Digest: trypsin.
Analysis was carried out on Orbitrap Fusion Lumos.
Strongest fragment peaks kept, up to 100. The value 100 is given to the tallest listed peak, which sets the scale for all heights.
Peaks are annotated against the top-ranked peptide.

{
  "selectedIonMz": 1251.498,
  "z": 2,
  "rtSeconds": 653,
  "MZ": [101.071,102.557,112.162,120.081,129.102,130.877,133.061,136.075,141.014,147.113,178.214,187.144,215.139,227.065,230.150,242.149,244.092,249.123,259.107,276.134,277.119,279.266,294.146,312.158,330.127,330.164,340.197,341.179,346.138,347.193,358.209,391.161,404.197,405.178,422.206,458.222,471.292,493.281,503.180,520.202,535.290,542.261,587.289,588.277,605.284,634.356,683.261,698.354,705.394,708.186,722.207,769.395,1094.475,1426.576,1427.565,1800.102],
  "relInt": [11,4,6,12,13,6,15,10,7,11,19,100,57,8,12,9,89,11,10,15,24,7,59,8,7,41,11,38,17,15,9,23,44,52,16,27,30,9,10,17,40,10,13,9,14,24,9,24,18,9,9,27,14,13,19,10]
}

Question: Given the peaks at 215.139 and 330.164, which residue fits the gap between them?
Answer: Spacing 115.025 -> aspartate (D), residue mass 115.027.

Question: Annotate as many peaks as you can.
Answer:
| m/z | ion |
|---|---|
| 101.07 | Q immonium |
| 120.08 | F immonium |
| 129.10 | y1-H2O |
| 136.08 | Y immonium |
| 147.11 | y1 |
| 187.14 | a2 |
| 215.14 | b2 |
| 230.15 | y2-CH4SO |
| 242.15 | internal-LQ |
| 244.09 | internal-DQ |
| 276.13 | internal-QF |
| 277.12 | y2-NH3 |
| 294.15 | y2 |
| 312.16 | b3-H2O |
| 330.16 | b3 |
| 358.21 | y3-CH4SO |
| 391.16 | internal-DQF |
| 404.20 | y3-H2O |
| 405.18 | y3-NH3 |
| 422.21 | y3 |
| 458.22 | b4 |
| 471.29 | y4-CH4SO |
| 520.20 | internal-DQFE |
| 535.29 | y4 |
| 587.29 | b5-H2O |
| 605.28 | b5 |
| 634.36 | y5-CH4SO |
| 698.35 | y5 |
| 705.39 | y6-CH4SO |
| 769.40 | y6 |
| 1426.58 | y12-CH4SO |

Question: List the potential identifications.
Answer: TIDQFEYDGC(+57.02)DNC(+57.02)DAYLQM(+15.99)K
Assignment confidence: very strong

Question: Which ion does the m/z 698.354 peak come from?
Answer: The peak at m/z 698.354 is assigned to y5, which represents the last 5 residues (YLQMK), charge 1+.

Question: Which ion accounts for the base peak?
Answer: m/z 187.144 is identified as a2, representing the first 2 residues (TI), charge 1+, minus CO.

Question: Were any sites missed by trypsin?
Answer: No missed sites.